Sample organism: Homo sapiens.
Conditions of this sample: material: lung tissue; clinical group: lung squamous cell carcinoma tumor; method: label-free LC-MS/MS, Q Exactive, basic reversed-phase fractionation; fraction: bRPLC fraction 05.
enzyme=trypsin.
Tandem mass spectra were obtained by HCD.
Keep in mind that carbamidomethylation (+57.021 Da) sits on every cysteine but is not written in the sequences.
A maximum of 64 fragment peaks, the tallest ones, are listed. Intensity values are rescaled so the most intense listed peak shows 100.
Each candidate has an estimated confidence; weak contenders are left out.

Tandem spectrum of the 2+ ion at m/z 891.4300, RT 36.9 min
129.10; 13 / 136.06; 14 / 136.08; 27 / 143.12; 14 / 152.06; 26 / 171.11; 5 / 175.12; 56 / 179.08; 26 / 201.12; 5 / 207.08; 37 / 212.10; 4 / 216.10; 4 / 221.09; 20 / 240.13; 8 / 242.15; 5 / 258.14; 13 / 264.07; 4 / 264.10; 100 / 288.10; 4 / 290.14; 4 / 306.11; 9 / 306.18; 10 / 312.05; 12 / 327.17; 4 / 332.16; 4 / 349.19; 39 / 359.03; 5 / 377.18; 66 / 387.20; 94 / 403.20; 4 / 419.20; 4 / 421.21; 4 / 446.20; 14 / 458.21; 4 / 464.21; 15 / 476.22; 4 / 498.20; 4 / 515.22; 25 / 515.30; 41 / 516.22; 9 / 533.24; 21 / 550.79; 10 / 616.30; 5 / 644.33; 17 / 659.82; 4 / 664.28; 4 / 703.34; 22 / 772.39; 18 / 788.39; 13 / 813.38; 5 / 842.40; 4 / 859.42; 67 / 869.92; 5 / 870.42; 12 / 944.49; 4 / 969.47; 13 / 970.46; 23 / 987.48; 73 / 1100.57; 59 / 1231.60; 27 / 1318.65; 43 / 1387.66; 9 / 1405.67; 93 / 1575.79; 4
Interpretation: (+43.01)-YGISSMIQSQEKPDR
Est. probability: 0.99
PTMs: carbamylation on the N-terminus
Molecular formula: C74H120N22O27S
Protein: Aspartate--tRNA ligase, cytoplasmic (DARS1, P14868)
Location: 29-43
Observed mass: 1780.845 Da
Peak annotations:
| m/z | ion |
|---|---|
| 175.12 | y1 |
| 290.14 | y2 |
| 387.20 | y3 |
| 515.30 | y4 |
| 644.33 | y5 |
| 772.39 | y6 |
| 859.42 | y7 |
| 987.48 | y8 |
| 1100.57 | y9 |
| 550.79 | y9^2 |
| 1231.60 | y10 |
| 616.30 | y10^2 |
| 1318.65 | y11 |
| 659.82 | y11^2 |
| 1405.67 | y12 |
| 703.34 | y12^2 |
| 1575.79 | y14 |
| 788.39 | y14^2 |
| 207.08 | b1 |
| 264.10 | b2 |
| 377.18 | b3 |
| 464.21 | b4 |
| 842.40 | y7-NH3 |
| 421.21 | y7-H2O^2 |
| 969.47 | y8-H2O |
| 970.46 | y8-NH3 |
| 1387.66 | y12-H2O |
| 446.20 | b4-H2O |
| 533.24 | b5-H2O |
| 664.28 | b6-H2O |
| 179.08 | a1 |
| 349.19 | a3 |
| 143.12 | internal-GI-CO |
| 171.11 | internal-GI |
| 201.12 | internal-IS |
| 216.10 | internal-QS |
| 240.13 | internal-EK-H2O |
| 242.15 | internal-IQ |
| 258.14 | internal-EK |
| 288.10 | internal-SSM-H2O |
| 306.11 | internal-SSM |
| 332.16 | internal-SMI |
| 419.20 | internal-ISSM |
| 136.08 | Imm-Y |